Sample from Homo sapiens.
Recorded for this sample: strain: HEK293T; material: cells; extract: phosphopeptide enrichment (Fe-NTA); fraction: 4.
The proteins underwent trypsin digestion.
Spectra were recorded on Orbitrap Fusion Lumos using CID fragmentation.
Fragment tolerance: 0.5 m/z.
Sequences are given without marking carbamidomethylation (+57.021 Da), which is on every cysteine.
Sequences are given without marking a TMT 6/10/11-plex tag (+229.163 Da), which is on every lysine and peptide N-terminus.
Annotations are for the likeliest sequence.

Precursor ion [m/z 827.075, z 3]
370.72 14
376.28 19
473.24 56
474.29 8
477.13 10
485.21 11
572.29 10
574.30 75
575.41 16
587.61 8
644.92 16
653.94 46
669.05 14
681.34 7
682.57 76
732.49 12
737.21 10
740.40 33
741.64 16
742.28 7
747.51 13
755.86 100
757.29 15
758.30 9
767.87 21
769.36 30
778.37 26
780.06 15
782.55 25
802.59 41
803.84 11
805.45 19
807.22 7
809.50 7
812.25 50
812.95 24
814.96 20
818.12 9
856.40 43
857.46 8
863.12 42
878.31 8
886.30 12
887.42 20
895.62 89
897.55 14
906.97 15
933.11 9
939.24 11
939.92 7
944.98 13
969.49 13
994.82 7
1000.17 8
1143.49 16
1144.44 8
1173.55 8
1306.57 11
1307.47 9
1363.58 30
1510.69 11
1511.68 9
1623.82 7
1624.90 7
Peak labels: 755.86 -> b13(2+); 682.57 -> b12(2+); 574.30 -> y3; 473.24 -> a3; 812.25 -> b14(2+); 653.94 -> b11(2+); 856.40 -> y5; 863.12 -> b15(2+); 1363.58 -> b12; 376.28 -> y1; 644.92 -> b11-H2O(2+); 1143.49 -> b10; 575.41 -> y3+i; 757.29 -> b7; 897.55 -> y13(2+); 669.05 -> y9(2+); 969.49 -> y6; 886.30 -> b8; 485.21 -> y6(2+); 1306.57 -> b11; 1510.69 -> b13; 572.29 -> b4; 1511.68 -> b13+i; 1307.47 -> b11+i; 758.30 -> b7+i; 1173.55 -> y8; 857.46 -> y5+i; 1144.44 -> b10+i; 587.61 -> y8(2+); 1623.82 -> b14
Candidates, best first: {"AAEAGGAEEQYGFLTT(ph)PTK": "85%", "AAEAGGAEEQYGFLT(ph)TPTK": "10%"}
The site of the modification is ambiguous.
Modifications: phosphorylation on T16
Monoisotopic mass: 2478.2085 Da
Backbone bonds with an ion: 12 of 18
From protein: Microtubule-associated protein 1B (MAP1B, P46821)
Residues: 1052-1070
Protein's organism: Homo sapiens